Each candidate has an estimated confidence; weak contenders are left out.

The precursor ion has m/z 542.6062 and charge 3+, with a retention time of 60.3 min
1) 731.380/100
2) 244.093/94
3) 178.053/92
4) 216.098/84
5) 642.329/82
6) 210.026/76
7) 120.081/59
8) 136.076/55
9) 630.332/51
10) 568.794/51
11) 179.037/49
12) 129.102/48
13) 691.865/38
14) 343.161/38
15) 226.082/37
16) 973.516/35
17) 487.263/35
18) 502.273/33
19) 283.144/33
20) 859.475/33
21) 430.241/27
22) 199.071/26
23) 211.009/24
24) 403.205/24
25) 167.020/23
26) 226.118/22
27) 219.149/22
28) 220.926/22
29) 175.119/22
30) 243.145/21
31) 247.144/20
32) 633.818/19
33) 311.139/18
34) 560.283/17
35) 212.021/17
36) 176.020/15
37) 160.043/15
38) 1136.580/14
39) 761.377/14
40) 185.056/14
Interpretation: NEVFYNKTQVNNR - very strong
Modified residues: none
Mass error: +0.6 ppm
Explained intensity: 70%
Bonds covered: 10 of 12
Precursor neutral mass: 1624.797 Da
Marked peaks: 120.081: imm F, 136.076: imm Y, 175.119: y1, 216.098: a2, 219.149: VF-CO internal, 226.082: b2-H2O, 243.145: NK internal, 244.093: b2, 247.144: VF internal, 283.144: FY-CO internal, 311.139: FY internal, 343.161: b3, 403.205: y3, 430.241: y7 2+, 487.263: y8 2+, 502.273: y4, 560.283: y9-NH3 2+, 568.794: y9 2+, 630.332: y5, 633.818: y10-NH3 2+, 642.329: y10 2+, 691.865: y11 2+, 731.380: y6, 859.475: y7, 973.516: y8, 1136.580: y9

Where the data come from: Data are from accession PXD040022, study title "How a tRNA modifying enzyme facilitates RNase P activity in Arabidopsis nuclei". The sample derives from Nicotiana benthamiana. The study examines protein partners of Arabidopsis nuclear RNase P and RNase Z, focusing on the tRNA methyltransferase TRM1A. Tagged Arabidopsis TRM1A (CFP-HA) was transiently expressed in Nicotiana benthamiana leaves, alone or together with FLAG-tagged nuclear RNase Z (TRZ3), and co-purifying proteins were identified by immunoprecipitation and mass spectrometry in triplicate. The proteins underwent trypsin digestion. Data were collected on Q Exactive.